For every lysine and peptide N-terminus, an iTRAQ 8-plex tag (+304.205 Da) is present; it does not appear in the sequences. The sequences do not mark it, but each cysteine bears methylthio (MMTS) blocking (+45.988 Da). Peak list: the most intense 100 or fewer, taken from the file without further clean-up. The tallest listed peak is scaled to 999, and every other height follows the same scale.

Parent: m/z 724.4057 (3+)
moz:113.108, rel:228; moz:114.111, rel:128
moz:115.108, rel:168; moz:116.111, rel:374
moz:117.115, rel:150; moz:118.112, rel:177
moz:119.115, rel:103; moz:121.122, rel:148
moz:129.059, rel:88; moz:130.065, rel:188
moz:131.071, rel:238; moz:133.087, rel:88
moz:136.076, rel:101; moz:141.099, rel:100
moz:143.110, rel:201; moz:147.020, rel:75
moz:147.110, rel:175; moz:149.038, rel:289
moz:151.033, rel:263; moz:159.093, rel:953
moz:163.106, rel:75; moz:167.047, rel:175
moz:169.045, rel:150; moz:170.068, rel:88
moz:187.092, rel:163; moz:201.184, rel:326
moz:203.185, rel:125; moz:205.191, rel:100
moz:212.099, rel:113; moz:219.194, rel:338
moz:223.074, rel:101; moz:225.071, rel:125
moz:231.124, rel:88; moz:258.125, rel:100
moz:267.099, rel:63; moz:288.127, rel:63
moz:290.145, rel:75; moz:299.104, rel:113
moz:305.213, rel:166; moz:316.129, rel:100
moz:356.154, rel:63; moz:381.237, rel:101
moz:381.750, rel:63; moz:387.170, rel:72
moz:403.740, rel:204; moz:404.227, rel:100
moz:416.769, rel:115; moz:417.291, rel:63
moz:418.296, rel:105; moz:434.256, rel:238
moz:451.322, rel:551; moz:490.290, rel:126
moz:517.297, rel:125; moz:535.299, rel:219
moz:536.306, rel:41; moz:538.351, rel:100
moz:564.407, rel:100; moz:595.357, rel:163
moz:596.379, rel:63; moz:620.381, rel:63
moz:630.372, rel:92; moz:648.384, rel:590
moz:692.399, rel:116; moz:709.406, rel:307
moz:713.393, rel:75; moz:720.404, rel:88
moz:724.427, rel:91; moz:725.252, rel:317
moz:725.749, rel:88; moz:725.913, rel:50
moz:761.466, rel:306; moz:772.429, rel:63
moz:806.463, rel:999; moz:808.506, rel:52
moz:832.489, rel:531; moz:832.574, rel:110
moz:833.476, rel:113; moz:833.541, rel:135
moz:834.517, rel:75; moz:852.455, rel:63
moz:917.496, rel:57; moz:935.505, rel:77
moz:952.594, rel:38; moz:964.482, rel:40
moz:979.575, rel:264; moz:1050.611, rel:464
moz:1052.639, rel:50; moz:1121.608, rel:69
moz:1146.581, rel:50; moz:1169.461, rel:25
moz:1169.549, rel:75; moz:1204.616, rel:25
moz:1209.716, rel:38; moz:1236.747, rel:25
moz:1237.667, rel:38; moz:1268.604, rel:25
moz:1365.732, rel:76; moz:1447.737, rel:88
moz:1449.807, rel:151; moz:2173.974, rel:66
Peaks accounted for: 451.322 y1 +K, 538.351 y2 +S, 709.406 y4 +NG, 806.463 y5 +P, 403.740 y5++, 935.505 y6 +E, 1121.608 y7 +W, 434.256 b1 +E, 535.299 b2 +T, 648.384 b3 +I, 761.466 b4 +I, 979.575 b6 +AF, 1050.611 b7 +A, 1365.732 b9 +WE, 692.399 y4-NH3, 917.496 y6-H2O, 517.297 b2-H2O, 630.372 b3-H2O, 620.381 a3, 258.125 internal AW, 316.129 internal WE, 356.154 internal PNGS, 159.093 imm W, 305.213 cleaved tag, 113.108 reporter ion, 114.111 reporter ion, 115.108 reporter ion, 116.111 reporter ion, 117.115 reporter ion, 118.112 reporter ion, 119.115 reporter ion, 121.122 reporter ion, 536.306 b2 iso1
Match: ETIIAFAWEPNGSK, 0.99
Modifications: only the fixed ones
Formula: C86[13C]14H155N23[15N]2O28
Precursor mass error: +3.2 ppm
Share of listed intensity explained: 50%
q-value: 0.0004
From protein: Eukaryotic translation initiation factor 3 subunit B (EIF3B, P55884)
Position in protein: 563-576
Protein's organism: Homo sapiens
Neutral mass: 2170.195 Da

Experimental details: Species: Homo sapiens. Conditions of this sample: strain: Calu-3; material: cells. Digestion enzyme: trypsin. The peptides were measured on TripleTOF 5600.